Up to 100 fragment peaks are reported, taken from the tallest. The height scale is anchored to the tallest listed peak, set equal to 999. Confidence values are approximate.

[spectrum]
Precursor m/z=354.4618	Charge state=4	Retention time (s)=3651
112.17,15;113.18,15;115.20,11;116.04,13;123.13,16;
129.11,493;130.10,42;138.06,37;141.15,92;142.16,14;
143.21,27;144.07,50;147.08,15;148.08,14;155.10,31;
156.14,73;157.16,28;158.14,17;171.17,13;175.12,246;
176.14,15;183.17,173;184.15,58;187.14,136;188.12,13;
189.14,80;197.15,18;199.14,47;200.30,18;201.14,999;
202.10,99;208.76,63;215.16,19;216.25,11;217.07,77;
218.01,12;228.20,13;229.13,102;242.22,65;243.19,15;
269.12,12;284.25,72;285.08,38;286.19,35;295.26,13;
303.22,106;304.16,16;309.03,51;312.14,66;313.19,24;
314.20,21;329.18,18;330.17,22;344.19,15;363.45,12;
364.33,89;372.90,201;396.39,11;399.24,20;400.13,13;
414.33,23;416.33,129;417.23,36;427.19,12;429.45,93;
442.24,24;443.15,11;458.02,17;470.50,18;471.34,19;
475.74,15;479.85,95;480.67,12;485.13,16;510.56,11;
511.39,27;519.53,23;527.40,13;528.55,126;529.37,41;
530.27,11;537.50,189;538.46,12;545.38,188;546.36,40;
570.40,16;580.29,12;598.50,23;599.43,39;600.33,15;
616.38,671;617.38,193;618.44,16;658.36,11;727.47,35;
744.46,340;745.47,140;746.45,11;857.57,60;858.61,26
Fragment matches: 175.12 is y1, 303.22 is y2, 416.33 is y3, 208.76 is y3^2, 545.38 is y4, 616.38 is y5, 744.46 is y6, 372.90 is y6^2, 857.57 is y7, 429.45 is y7^2, 479.85 is y8^2, 537.50 is y9^2, 229.13 is b2, 399.24 is y3-NH3, 727.47 is y6-NH3, 528.55 is y9-H2O^2, 201.14 is a2, 417.23 is y3 M+1, 546.36 is y4 M+1, 617.38 is y5 M+1, 745.47 is y6 M+1, 858.61 is y7 M+1
Potential peptides:
1. IDLDTLKAEIKR (0.99)
PTMs: none | Elemental formula: C62H111N17O20 | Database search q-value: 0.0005 | Protein match: Catalase-peroxidase (katG, A0A7Y7UQA1) | Precursor neutral mass: 1413.818 Da

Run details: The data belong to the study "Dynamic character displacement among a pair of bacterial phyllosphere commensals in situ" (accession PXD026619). Species in the dataset: Rhizobium sp. Leaf68 and Sphingomonas sp. Leaf257. Proteolysis was carried out with trypsin. Instrument: Orbitrap Fusion (fragmentation by HCD). Low-resolution MS/MS; allow 0.5 m/z on fragment masses.